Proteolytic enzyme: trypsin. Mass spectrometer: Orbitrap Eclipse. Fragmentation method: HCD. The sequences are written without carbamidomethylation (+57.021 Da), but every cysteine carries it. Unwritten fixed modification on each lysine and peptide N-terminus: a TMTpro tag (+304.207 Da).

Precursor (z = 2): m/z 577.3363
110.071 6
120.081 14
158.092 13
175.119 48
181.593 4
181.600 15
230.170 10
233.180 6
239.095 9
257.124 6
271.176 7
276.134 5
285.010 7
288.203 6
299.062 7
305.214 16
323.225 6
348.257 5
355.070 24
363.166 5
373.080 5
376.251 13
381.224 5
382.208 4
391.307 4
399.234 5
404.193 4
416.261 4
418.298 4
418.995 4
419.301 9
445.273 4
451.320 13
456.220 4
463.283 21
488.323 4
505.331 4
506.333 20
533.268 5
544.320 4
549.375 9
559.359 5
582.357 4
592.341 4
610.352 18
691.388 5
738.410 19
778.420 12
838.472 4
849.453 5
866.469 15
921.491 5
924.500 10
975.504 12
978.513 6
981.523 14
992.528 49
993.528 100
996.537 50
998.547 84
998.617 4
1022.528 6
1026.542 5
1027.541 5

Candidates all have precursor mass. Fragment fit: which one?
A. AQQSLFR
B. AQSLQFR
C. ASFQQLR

Answer: C (ASFQQLR). The b and y ion matches total 3 for A, 3 for B and 11 for C.

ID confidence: 0.99
Labelled peaks: y1 +R = 175.12, y2 +L = 288.20, y3 +Q = 416.26, y4 +Q = 544.32, y5 +F = 691.39, y6 +S = 778.42, b1 +A = 376.25, b2 +S = 463.28, b3 +F = 610.35, b4 +Q = 738.41, b5 +Q = 866.47, y1-NH3 = 158.09, y2-NH3 = 271.18, y3-NH3 = 399.23, b2-H2O = 445.27, b3-H2O = 592.34, a1 = 348.26, a3 = 582.36, a5 = 838.47, int SFQ = 363.17, int FQQ = 404.19, imm(F) = 120.08, whole tag = 305.21